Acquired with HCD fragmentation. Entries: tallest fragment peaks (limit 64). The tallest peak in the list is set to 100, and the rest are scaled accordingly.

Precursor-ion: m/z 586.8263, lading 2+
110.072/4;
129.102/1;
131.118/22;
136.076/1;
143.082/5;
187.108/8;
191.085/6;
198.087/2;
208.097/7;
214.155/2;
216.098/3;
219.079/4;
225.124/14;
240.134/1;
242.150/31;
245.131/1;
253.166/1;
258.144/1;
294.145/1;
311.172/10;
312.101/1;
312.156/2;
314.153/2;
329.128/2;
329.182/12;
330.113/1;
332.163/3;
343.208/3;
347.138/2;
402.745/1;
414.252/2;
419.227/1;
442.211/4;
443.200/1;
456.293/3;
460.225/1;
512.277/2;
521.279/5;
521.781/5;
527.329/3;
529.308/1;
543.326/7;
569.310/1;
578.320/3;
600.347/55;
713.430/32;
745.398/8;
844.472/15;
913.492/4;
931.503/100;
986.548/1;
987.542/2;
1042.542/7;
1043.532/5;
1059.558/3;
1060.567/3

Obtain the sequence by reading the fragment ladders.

The precursor appears at m/z 586.8263 with charge 2+; its neutral mass is 1171.638 Da.

y series | from C-terminus | start H2O + H+ (19.018):
y2 187.108: +168.090 = a gap, perhaps A + P
y3 343.208: +156.100 = R
y4 456.293: +113.085 = L/I
y5 543.326: +87.033 = S
y6 600.347: +57.021 = G
y7 713.430: +113.083 = L/I
y8 844.472: +131.042 = M
y9 931.503: +87.031 = S
y10 1059.558: +128.055 = Q
Gap from the last y ion to MH+: 113.09 = L/I

The b ions, taken from the N-terminus, build up from a proton (1.007):
b2 242.150: +241.143 = a gap, perhaps L/I + Q
b3 329.182: +87.032 = S
b4 460.225: +131.043 = M
b 986.548: +526.323 = a gap (residues unknown)
From the end of the b ladder to the whole peptide (MH+, less water): 168.09 = a gap, perhaps A + P

Partial sequence: LQSMLGSLR[168.090]. L = Leu or Ile.

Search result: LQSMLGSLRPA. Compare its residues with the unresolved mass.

PA weighs 168.090, for the gap of 168.090.
The peptide's calculated mass is 1171.638 Da.

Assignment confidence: 0.99
Peaks accounted for: 187.108: y2, 343.208: y3, 456.293: y4, 543.326: y5, 600.347: y6, 713.430: y7, 844.472: y8, 931.503: y9, 1059.558: y10, 242.150: b2, 329.182: b3, 460.225: b4, 986.548: b9, 913.492: y9-H2O, 1042.542: y10-NH3, 521.279: y10-H2O 2+, 225.124: b2-NH3, 311.172: b3-H2O, 312.156: b3-NH3, 442.211: b4-H2O, 443.200: b4-NH3, 214.155: a2, 191.085: int(SM-CO), 198.087: int(QS-H2O), 216.098: int(QS), 219.079: int(SM), 240.134: int(LGS-H2O), 245.131: int(ML), 258.144: int(LGS), 314.153: int(SML-H2O), 329.128: int(QSM-H2O), 332.163: int(SML), 347.138: int(QSM), 521.781: y10-H2O 2+ isotope, 1060.567: y10 isotope